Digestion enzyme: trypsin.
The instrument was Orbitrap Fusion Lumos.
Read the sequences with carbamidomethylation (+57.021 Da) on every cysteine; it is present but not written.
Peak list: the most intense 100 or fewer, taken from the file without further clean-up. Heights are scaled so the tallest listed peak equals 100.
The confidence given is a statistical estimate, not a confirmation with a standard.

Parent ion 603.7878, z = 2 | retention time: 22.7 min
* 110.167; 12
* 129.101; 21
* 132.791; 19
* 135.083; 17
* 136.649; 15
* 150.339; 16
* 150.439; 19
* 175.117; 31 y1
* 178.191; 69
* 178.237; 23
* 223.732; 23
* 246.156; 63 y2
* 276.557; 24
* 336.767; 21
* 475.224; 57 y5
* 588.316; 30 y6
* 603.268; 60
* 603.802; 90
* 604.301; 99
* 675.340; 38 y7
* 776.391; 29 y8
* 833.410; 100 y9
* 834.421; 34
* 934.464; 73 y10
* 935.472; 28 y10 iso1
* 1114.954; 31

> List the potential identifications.
GSQTGTSIGGDAR, 99%

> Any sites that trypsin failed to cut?
None.